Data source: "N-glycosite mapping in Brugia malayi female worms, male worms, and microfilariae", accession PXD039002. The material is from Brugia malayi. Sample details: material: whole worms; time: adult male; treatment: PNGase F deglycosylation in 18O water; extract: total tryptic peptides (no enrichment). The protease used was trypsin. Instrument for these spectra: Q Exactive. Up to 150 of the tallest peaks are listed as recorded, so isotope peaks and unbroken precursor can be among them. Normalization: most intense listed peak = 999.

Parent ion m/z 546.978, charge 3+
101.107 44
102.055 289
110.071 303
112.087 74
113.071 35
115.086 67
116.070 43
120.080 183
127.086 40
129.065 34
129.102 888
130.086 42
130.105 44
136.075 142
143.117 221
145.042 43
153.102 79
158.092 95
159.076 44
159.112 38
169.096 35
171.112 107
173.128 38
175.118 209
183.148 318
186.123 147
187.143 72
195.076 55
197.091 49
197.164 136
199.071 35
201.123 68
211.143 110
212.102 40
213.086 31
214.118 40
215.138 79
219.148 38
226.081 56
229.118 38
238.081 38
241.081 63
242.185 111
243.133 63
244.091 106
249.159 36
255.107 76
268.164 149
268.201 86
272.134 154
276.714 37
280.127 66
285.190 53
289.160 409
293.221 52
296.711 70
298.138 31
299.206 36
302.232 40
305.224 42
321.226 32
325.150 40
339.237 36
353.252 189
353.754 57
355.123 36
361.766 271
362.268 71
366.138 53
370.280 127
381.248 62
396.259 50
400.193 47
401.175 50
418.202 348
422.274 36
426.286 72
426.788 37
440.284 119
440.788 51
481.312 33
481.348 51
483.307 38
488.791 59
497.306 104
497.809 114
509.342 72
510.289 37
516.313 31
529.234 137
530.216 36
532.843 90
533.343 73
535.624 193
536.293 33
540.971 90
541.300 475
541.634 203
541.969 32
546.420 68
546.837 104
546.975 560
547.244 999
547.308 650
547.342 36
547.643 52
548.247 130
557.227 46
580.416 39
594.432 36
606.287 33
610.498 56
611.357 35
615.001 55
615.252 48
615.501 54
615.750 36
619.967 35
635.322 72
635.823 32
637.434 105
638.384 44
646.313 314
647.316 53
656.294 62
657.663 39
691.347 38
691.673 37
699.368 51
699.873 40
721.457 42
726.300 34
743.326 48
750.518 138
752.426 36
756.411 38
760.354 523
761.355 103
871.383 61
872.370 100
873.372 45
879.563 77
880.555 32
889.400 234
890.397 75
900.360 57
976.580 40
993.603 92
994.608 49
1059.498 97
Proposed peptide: KLKPIGLENVEENR
Reliability: 99%
Calculated monoisotopic mass: 1637.9101 Da; Matched intensity: 57%; Bond coverage: 10 of 13; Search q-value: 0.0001; Protein's organism: Brugia malayi; Precursor neutral mass: 1637.912 Da
Annotated peaks: 101.11 a1 | 102.06 imm E | 112.09 imm R-NH3 | 143.12 int(IG-CO) | 158.09 y1-NH3 | 171.11 int(IG) | 175.12 y1 | 183.15 int(PI-CO) | 186.12 int(NV-CO) | 201.12 int(VE-CO) | 211.14 int(PI) | 214.12 int(NV) | 215.14 int(LE-CO) | 226.08 int(EN-H2O) | 229.12 int(VE) | 242.19 b2 | 243.13 int(LE) | 244.09 int(EN) | 268.16 int(PIG) | 272.13 y2-NH3 | 289.16 y2 | 339.24 int(LKP) | 353.25 b3-NH3 | 370.28 b3 | 381.25 int(PIGL) | 396.26 int(KPIG) | 400.19 y3-H2O | 401.18 y3-NH3 | 418.20 y3 | 440.28 b8^2+ | 440.79 b8^2+ 13C | 488.79 b9-NH3^2+ | 497.31 b9^2+ | 497.81 b9^2+ 13C | 510.29 int(PIGLE) | 529.23 y4-H2O | 530.22 y4-NH3 | 540.97 prec-H2O^3+ | 541.30 prec-NH3^3+ | 541.63 prec-NH3^3+ 13C | 541.97 prec-NH3^3+ 13C2 | 546.98 prec^3+ | 547.31 prec^3+ 13C | 547.64 prec^3+ 13C2 | 580.42 b5 | 611.36 b11^2+ | 635.32 y11^2+ | 635.82 y11^2+ 13C | 637.43 b6 | 646.31 y5 | 647.32 y5 13C | 699.37 y12^2+ | 699.87 y12^2+ 13C | 743.33 y6-NH3 | 750.52 b7 | 760.35 y6 | 761.36 y6 13C | 871.38 y7-H2O | 872.37 y7-NH3 | 873.37 y7-NH3 13C | 879.56 b8 | 889.40 y7 | 890.40 y7 13C | 976.58 b9-NH3 | 993.60 b9 | 994.61 b9 13C | 1059.50 y9